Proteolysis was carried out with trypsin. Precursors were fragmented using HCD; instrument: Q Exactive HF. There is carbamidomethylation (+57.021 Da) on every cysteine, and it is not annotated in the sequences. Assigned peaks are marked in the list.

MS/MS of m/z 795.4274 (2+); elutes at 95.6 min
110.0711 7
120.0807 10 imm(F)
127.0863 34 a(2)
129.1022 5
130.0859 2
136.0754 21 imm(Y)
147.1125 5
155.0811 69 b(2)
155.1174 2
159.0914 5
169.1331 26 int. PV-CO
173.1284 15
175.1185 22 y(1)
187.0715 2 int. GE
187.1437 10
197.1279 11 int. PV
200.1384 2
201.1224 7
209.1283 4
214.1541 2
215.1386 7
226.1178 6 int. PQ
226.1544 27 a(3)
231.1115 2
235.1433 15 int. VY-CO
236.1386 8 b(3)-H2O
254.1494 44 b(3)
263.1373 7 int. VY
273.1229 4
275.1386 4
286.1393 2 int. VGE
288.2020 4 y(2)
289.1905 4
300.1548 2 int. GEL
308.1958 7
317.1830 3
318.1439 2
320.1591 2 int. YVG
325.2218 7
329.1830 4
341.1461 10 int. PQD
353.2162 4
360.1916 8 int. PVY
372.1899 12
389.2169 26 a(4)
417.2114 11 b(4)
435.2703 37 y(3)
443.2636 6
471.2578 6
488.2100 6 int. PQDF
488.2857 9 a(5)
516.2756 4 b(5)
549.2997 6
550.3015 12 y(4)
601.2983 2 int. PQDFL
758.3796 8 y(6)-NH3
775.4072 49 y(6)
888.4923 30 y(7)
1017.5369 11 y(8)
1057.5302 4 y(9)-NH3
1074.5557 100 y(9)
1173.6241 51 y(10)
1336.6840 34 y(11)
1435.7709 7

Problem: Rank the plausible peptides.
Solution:
1. GPVYVGELPQDFLR, probability 99%